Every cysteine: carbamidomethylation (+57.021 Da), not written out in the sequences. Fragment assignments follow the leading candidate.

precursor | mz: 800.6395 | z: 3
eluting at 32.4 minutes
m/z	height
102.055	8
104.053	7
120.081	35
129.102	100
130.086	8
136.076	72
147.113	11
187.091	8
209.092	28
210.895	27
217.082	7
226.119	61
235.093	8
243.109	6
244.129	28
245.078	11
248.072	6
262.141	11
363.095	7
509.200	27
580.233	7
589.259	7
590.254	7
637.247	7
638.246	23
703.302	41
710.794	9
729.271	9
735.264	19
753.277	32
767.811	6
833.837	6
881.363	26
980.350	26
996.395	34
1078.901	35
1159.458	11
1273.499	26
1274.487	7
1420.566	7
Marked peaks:
129.102	y1-H2O+
136.076	Y immonium
226.119	b2-H2O+
1078.901	y17++
120.081	F immonium
996.395	y8+
753.277	y6+
244.129	b2+
509.200	y4+
881.363	y7+
1273.499	y10+
980.350	b8+
638.246	y5+
735.264	b6+
147.113	y1+
262.141	y2+
245.078	internal-DE
1159.458	y9+
710.794	y11++
130.086	y1-NH3+
102.055	E immonium
1420.566	y11+
580.233	y9++
363.095	internal-SCD
104.053	M immonium
217.082	internal-ES
637.247	y10++
767.811	y12++
248.072	internal-SC
Top hit: DKSCDEMNFNYDKDESCDK
Assignment confidence: 99%
Calculated mass: 2398.8988 Da
Cleavages seen: 13 of 18
Protein match: Peroxiredoxin (cotE, Q18BV5)
Protein positions: 295-313
Species: Clostridioides difficile
Neutral mass: 2398.897 Da
Residues whose order the peaks leave open: D1-K2, S3-E6, S16-C17

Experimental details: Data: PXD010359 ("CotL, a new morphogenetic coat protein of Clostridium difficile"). Origin (species): Clostridioides difficile 630. The digest was prepared with trypsin. Which instrument and fragmentation? Q Exactive HF and HCD.